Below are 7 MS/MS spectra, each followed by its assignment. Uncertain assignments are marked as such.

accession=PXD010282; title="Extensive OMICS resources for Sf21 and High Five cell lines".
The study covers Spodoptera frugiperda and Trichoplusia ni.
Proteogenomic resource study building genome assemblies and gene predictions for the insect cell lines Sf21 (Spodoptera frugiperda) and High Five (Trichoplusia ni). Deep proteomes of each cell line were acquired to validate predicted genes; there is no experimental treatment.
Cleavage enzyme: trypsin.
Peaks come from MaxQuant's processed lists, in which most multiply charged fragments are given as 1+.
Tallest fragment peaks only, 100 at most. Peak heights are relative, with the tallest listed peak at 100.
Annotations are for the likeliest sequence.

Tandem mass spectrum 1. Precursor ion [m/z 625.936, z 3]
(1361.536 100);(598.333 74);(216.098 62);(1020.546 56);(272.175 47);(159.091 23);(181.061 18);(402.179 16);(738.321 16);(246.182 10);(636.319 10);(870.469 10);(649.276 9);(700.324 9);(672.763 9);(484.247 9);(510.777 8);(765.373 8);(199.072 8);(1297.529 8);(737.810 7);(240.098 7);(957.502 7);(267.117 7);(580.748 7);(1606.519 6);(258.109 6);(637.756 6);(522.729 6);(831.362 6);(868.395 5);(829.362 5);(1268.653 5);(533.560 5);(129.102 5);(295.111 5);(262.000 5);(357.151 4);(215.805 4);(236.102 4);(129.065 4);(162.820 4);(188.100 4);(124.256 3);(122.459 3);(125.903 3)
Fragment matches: 272.175 y2 +PR | 700.324 y6 | 829.362 y7 +E | 522.729 y9^2 +NT | 637.756 y11^2 +N[Deamidated]D | 1361.536 y12 +S | 737.810 y13^2 +I | 216.098 b2 +SQ | 402.179 b3 +W | 636.319 y6-CH4SO | 672.763 y12-NH3^2 | 199.072 b2-NH3 | 188.100 a2 | 159.091 Imm-W
Ranking:
1. SQWISN[Deamidated]DNTEGSHM[Oxidation]PR (confidence 80%)
2. SQWISNDN[Deamidated]TEGSHM[Oxidation]PR (confidence 10%)
Source protein: Uncharacterized protein LOC113498483 isoform X1 (LOC113498483, A0A7E5W108)
Position in protein: 543-558
Observed mass: 1874.786 Da

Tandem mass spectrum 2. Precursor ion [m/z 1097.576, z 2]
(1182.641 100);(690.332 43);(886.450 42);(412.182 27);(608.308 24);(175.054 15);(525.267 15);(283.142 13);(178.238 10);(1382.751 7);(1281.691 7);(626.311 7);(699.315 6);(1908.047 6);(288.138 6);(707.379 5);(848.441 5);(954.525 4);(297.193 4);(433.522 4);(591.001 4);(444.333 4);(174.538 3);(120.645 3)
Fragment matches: 690.332 y6 | 886.450 y8 +PV | 1182.641 y11 +PAK | 1281.691 y12 +V | 1382.751 y13 +T | 175.054 b1 +[Carbamyl]-M | 288.138 b2 +L | 699.315 b6 | 283.142 int. PAN | 297.193 int. PAK | 412.182 int. PANE | 525.267 int. PANEL | 626.311 int. PANELT
Ranking:
1. [Carbamyl]-MLPANELTVPAKPVPEETSK (confidence 40%)
Observed mass: 2193.137 Da

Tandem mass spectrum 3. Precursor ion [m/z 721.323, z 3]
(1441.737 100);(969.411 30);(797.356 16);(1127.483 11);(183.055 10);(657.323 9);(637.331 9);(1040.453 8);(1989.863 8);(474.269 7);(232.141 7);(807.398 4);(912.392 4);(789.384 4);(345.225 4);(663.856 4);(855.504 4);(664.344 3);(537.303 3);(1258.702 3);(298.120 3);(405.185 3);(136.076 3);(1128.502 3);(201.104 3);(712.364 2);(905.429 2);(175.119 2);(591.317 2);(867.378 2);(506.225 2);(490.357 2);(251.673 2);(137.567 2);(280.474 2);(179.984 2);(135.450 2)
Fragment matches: 175.119 y1 +R | 232.141 y2 +G | 345.225 y3 +L | 474.269 y4 +E | 637.331 y5 +Y | 797.356 y6 +C[Carbamidomethyl] | 912.392 y7 +D | 969.411 y8 +G | 1040.453 y9 +A | 1127.483 y10 +S | 807.398 b8 | 789.384 b8-H2O | 136.076 Imm-Y
Ranking:
1. LN[Deamidated]GVAYSTPMSAGDC[Carbamidomethyl]YELGR (confidence 90%)
Molecular formula: C91H140N24O33S2
Source protein: procollagen-proline 4-dioxygenase (LOC113497383, A0A7E5VX81)
Position in protein: 159-178
Observed mass: 2160.947 Da

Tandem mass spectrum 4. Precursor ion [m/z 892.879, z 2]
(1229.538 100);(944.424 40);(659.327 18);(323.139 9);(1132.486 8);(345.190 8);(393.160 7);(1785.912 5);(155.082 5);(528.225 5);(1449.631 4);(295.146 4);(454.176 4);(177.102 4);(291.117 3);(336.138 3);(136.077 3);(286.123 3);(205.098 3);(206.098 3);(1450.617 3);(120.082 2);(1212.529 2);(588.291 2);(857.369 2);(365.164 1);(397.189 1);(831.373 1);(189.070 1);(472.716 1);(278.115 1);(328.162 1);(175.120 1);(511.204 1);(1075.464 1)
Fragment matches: 175.120 y1 +R | 345.190 y3 +P[Oxidation]G | 588.291 y5 +GW | 659.327 y6 +A | 831.373 y8 +GD | 944.424 y9 +P[Oxidation] | 472.716 y9^2 | 1075.464 y10 +M | 1132.486 y11 +G | 1229.538 y12 +P | 1449.631 y14 +GY | 205.098 b2 +GF | 336.138 b3 +M | 393.160 b4 +G | 328.162 y3-NH3 | 177.102 a2 | 365.164 a4 | 155.082 int. PG | 189.070 int. MG | 286.123 int. PGM | 120.082 Imm-F | 136.077 Imm-Y
Ranking:
1. GFMGYPGMP[Oxidation]GDAGWP[Oxidation]GR (confidence 75%)
Observed mass: 1783.743 Da

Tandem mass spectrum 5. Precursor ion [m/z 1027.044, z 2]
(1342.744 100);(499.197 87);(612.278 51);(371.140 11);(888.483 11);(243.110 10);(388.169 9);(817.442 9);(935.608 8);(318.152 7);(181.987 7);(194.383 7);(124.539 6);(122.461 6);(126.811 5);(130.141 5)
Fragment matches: 817.442 y7 | 888.483 y8 +A | 1342.744 y12 | 371.140 b3 +C[Carbamidomethyl]LN[Ammonia-loss] | 499.197 b4 +Q | 612.278 b5 +L
Ranking:
1. C[Carbamidomethyl]LN[Ammonia-loss]QLVPMLLASENLVQK (confidence 30%)
2. C[Carbamidomethyl]LNQ[Ammonia-loss]LVPMLLASENLVQK (confidence 10%)
Observed mass: 2052.073 Da

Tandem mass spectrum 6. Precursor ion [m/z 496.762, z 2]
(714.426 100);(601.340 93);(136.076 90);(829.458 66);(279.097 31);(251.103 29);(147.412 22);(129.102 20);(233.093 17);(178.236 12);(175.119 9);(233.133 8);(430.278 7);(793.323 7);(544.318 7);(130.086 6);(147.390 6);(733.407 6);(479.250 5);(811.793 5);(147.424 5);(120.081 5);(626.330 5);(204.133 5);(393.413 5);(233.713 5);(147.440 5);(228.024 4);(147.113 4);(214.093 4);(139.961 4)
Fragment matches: 175.119 y1 +R | 430.278 y4 +GVV | 544.318 y5 +N | 601.340 y6 +G | 714.426 y7 +L | 829.458 y8 +D | 279.097 b2 +YD | 251.103 a2 | 136.076 Imm-Y
Ranking:
1. YDLGNGVVR (confidence 99%)
Molecular formula: C43H69N13O14
Observed mass: 991.509 Da
Specificity: one end was not made by the enzyme

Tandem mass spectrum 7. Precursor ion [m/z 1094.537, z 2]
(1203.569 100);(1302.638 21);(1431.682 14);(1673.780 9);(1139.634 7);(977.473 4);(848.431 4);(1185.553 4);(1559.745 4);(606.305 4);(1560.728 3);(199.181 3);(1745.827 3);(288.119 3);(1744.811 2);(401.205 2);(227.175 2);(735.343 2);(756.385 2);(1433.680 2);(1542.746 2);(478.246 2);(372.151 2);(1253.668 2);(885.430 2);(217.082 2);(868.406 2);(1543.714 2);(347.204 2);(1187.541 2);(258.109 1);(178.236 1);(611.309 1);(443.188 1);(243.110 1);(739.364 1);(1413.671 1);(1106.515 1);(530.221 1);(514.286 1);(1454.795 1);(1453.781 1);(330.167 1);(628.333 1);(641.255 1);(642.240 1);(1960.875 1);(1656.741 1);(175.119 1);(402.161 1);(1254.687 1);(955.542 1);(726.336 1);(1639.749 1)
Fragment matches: 175.119 y1 +R | 347.204 y3 +AT | 478.246 y4 +M | 606.305 y5 +Q | 735.343 y6 +E | 848.431 y7 +L | 977.473 y8 +E | 1106.515 y9 +E | 1203.569 y10 +P | 1302.638 y11 +V | 1431.682 y12 +E | 1559.745 y13 +Q | 1673.780 y14 +N | 1744.811 y15 +A | 1960.875 y17 +SE | 227.175 b2 +IL | 514.286 b5 +SEA | 628.333 b6 +N | 756.385 b7 +Q | 885.430 b8 +E | 1185.553 y10-H2O | 1413.671 y12-H2O | 1656.741 y14-NH3 | 611.309 b6-NH3 | 739.364 b7-NH3 | 868.406 b8-NH3 | 199.181 a2 | 217.082 int. SE | 243.110 int. NQ | 258.109 int. QE | 288.119 int. SEA | 330.167 int. LSE | 372.151 int. NQE | 401.205 int. LSEA | 402.161 int. SEAN | 443.188 int. EANQ | 1745.827 y15+i
Ranking:
1. ILSEANQEVPEELEQMATR isolated at M+1 (confidence 99%)
Molecular formula: C91H151N25O35S
Source protein: RNA helicase (LOC113499171, A0A7E5W479)
Position in protein: 618-636
Observed mass: 2187.059 Da (M+1 peak)